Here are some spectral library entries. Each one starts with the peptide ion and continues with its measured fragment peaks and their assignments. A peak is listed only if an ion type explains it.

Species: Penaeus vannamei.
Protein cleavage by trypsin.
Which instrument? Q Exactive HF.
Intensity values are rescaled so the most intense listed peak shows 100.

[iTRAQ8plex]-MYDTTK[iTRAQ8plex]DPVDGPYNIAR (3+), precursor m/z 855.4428
> 136.076 9 imm. Y
> 175.119 22 y1
> 246.156 5 y2
> 436.247 34 b1
> 571.316 5 a2
> 599.310 8 b2
> 674.868 6 b6(2+)
> 714.338 23 b3
> 732.381 62 b7(2+)
> 790.421 100 y7
> 887.958 15 b10(2+)
> 905.446 16 y8
> 916.449 7 b5
> 925.997 7 y14(2+)
> 1065.046 6 y16(2+)
> 1101.569 80 y10
> 1216.585 7 y11
Certainty: 99%

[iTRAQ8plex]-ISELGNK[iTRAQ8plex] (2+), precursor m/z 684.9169
> 305.209 77 intact tag
> 390.299 14 a1
> 418.294 89 b1
> 451.315 100 y1
> 616.358 11 b3-18
> 622.384 24 y3
> 634.371 29 b3
> 735.470 13 y4
> 747.451 16 b4
> 918.517 14 b6
> 951.538 46 y6
Certainty: 85%

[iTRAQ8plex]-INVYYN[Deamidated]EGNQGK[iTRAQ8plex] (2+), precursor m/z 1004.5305
> 136.076 8 imm. Y
> 390.298 19 a1
> 418.293 100 b1
> 451.314 33 y1
> 504.341 6 a2
> 508.336 33 y2
> 532.337 65 b2
> 603.411 20 a3
> 619.369 7 y3-17
> 631.406 53 b3
> 636.397 11 y3
> 766.474 9 a4
> 794.470 30 b4
> 807.459 14 y5
> 936.503 17 y6
> 957.539 10 b5
> 995.530 7 prec-18(2+)
> 996.017 12 prec-17(2+)
> 1051.532 13 y7
> 1072.561 19 b6
> 1201.604 7 b7
> 1214.590 13 y8
> 1377.657 16 y9
> 1476.717 6 y10
> 1590.770 11 y11
Certainty: 99%